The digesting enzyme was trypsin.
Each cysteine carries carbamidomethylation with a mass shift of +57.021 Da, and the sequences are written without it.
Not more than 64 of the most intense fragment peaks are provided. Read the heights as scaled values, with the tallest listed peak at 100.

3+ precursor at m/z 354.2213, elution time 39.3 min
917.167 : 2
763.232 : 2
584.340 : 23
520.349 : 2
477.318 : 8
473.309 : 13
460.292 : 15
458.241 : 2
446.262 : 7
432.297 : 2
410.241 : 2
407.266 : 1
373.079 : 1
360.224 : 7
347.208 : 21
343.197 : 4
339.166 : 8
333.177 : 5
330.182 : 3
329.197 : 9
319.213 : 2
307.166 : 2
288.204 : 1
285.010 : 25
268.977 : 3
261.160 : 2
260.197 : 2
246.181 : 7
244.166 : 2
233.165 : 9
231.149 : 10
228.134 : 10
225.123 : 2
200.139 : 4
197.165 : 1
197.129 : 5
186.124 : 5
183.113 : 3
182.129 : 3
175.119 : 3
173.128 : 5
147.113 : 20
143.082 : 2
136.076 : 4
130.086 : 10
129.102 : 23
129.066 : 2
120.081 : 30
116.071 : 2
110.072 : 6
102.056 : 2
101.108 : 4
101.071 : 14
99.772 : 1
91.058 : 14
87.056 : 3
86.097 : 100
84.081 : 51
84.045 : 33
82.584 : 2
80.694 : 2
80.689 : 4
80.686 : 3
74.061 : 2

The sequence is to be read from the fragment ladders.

The precursor m/z of 354.2213 at charge 3+ translates to a neutral mass of 1059.642 Da.

For the y series, read from the C-terminus and start from water plus a proton (19.018):
y1 147.113: +128.095 = K
y2 246.181: +99.068 = V
y3 360.224: +114.043 = N
y4 473.309: +113.085 = L/I
Remainder from the last y ion to MH+: 587.34 = an unassigned stretch

b series | from N-terminus | start H+ (1.007):
b2 200.139: +199.132 = tentatively A + K, order unknown
b3 347.208: +147.069 = F
b4 460.292: +113.084 = L/I

Between the cleavages of b 460.292 and y 473.309, by the precursor mass: 128.06 = Q

Sequence with mass gaps: <199.132>FLQLNVK. Leu and Ile weigh the same, so both are written L.

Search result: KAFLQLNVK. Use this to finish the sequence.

KA accounts for the 199.132 gap (calc. 199.132).
Its calculated mass is 1059.644 Da, and the precursor gives 1059.642.

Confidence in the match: 99%
Fragment assignments: y1^2 74.06; immonium Q-17 84.05; immonium K-17 84.08; immonium L/I 86.10; immonium N 87.06; immonium Q 101.07; a1 101.11; immonium F 120.08; y1-18 129.10; y1-17 130.09; y1 147.11; b2-18 182.13; b2-17 183.11; b2 200.14; internal LN 228.13; internal FL-28 233.17; y2 246.18; internal FL 261.16; a3 319.21; b3-18 329.20; b3-17 330.18; y3-17 343.20; b3 347.21; y3 360.22; a4 432.30; b4 460.29; y4 473.31; y5-17 584.34